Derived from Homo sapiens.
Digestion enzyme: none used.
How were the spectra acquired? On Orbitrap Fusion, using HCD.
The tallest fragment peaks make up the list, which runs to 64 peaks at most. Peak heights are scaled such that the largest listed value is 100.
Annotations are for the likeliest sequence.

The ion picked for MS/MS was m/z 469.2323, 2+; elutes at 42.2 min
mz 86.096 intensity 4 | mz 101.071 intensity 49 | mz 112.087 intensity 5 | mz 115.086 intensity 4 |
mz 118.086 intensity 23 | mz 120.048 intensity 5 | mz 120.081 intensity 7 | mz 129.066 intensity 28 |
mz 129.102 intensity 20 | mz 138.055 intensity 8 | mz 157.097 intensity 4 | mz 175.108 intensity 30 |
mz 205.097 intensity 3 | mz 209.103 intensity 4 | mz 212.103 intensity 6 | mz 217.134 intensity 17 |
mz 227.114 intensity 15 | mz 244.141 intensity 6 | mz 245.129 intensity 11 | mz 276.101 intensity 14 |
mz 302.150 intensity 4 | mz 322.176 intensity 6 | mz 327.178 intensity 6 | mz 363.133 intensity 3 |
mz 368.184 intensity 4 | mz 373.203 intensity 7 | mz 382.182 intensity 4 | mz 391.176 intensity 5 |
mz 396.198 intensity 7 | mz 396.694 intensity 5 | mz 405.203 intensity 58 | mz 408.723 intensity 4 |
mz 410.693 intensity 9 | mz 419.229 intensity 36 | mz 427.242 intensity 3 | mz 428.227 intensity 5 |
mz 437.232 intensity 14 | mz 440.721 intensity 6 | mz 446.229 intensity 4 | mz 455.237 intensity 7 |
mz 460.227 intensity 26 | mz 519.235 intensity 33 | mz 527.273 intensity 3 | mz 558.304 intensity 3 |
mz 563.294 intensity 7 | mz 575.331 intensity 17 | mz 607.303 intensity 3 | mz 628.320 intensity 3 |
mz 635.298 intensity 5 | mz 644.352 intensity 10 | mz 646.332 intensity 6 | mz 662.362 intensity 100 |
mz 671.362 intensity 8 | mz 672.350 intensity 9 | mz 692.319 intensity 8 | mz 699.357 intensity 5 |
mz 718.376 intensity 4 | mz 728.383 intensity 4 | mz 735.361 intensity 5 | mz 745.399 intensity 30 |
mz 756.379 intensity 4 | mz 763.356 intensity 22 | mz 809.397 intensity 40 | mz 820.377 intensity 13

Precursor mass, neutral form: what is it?
By the relation M = (m/z − 1.00728) × 2, M is 936.450 Da.

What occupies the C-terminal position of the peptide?
Valine (V).

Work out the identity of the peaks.
mz,ion
118.086,y1
175.108,y2
322.176,y3
419.229,y4
575.331,y5
662.362,y6
809.397,y7
405.203,y7^2
440.721,y8^2
129.066,b2
276.101,b3
363.133,b4
519.235,b5
763.356,b7
382.182,b7^2
820.377,b8
410.693,b8^2
157.097,y2-H2O
558.304,y5-NH3
644.352,y6-H2O
745.399,y7-CH4SO
373.203,y7-CH4SO^2
396.198,y7-H2O^2
396.694,y7-NH3^2
408.723,y8-CH4SO^2
212.103,b3-CH4SO
455.237,b5-CH4SO
699.357,b7-CH4SO
756.379,b8-CH4SO
101.071,a2
735.361,a7
437.232,parent-CH4SO^2
460.227,parent-H2O^2
205.097,FG internal
217.134,PF-CO internal
244.141,SR internal
245.129,PF internal
302.150,PFG internal
391.176,M[Oxidation]SR internal
112.087,Imm-R-NH3
120.081,Imm-F

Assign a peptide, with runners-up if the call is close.
1. GAM[Oxidation]SRPFGV [confident, 99%]

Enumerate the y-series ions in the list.
y1, y2, y3, y4, y5, y6, y7 and y8.

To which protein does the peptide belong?
Proteasome subunit alpha type-5 (PSMA5, P28066), residues 131 to 139.

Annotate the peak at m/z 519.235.
The m/z 519.235 peak is b5, meaning the first 5 residues (GAMSR), charge 1+.